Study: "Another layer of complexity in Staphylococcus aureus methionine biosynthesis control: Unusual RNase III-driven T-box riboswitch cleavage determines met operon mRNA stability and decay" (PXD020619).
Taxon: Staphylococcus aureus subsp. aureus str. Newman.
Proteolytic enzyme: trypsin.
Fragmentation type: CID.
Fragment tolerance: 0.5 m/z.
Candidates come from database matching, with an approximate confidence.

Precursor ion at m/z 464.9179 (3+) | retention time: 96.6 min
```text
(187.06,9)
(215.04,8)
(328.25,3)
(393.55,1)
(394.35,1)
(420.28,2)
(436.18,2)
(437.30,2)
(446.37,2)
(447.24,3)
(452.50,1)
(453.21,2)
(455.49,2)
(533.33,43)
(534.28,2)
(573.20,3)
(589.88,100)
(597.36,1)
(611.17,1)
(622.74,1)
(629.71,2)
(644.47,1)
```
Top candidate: DVLPEDIVDIHK - very likely, 90%
Monoisotopic mass: 1391.7296 Da
Precursor error: +1.6 ppm
Backbone bonds with an ion: 2 of 11
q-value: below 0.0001
Taxon: Staphylococcus aureus
Precursor neutral mass: 1391.732 Da
Order not fixed by the main ion series: D1-V2, P4-K12
Peak labels: 187.06 -> a2, 215.04 -> b2, 328.25 -> b3, 533.33 -> y9 2+, 589.88 -> y10 2+